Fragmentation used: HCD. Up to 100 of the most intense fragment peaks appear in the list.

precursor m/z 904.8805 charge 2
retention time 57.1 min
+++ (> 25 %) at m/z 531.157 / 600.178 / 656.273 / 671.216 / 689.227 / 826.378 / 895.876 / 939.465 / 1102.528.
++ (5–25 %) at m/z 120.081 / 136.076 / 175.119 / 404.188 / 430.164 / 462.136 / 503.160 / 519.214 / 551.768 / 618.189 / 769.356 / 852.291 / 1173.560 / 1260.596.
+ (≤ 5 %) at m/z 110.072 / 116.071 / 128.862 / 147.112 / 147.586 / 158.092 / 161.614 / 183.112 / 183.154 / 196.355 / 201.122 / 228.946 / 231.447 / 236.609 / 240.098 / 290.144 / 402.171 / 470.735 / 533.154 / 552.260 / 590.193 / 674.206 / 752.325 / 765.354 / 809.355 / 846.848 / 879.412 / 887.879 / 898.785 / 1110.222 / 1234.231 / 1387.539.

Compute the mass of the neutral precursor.
Using (m/z − 1.00728) × 2, the mass is 1807.746 Da.

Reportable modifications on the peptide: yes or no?
Yes, the following: carbamidomethylation on C1 and carbamidomethylation on C4.

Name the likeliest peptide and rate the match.
C(cam)EVC(cam)SAYLGLHDNDR (90%)

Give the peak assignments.
110.072 imm. H, 136.076 imm. Y, 158.092 y1-NH3+, 175.119 y1+, 290.144 y2+, 404.188 y3+, 519.214 y4+, 551.768 y9++, 656.273 y5+, 752.325 y6-NH3+, 769.356 y6+, 809.355 y7-NH3+, 826.378 y7+, 895.876 precursor-H2O++, 939.465 y8+, 1102.528 y9+, 1173.560 y10+, 1260.596 y11+

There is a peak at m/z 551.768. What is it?
m/z 551.768: y9++, the last 9 residues (YLGLHDNDR), charge 2+.

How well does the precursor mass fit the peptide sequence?
The expected m/z is 904.8882, making the error -8.5 ppm.

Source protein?
Putative RNA-binding protein Luc7-like 1 (LUC7L, Q9NQ29), residues 190 to 204; it is shared, with other genes numbering 1.